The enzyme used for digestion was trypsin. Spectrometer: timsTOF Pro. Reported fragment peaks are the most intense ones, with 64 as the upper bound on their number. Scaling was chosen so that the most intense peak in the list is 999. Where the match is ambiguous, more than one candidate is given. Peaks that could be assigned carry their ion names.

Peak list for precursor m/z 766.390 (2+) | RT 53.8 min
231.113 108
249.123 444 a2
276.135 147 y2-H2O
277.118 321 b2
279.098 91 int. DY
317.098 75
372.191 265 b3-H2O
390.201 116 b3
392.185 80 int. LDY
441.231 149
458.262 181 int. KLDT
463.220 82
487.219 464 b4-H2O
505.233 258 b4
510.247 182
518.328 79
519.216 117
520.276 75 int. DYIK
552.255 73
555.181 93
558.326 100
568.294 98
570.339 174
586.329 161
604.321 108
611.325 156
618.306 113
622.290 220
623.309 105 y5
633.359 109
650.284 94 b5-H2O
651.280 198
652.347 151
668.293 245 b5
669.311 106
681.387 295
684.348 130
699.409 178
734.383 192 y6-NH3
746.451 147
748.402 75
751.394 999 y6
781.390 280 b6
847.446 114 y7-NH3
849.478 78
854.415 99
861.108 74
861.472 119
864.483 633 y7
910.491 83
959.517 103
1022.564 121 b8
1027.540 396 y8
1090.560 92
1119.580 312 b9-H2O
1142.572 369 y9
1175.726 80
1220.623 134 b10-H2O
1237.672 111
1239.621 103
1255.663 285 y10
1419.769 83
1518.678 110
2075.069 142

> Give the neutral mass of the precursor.
1530.765 Da, calculated as (m/z − 1.00728) × 2.

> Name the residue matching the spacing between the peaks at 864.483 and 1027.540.
The residue mass of tyrosine (Y) is 163.063, which matches the gap of 163.057.

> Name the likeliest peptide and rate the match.
EFLDYIKLDTQF
Assignment confidence: 99%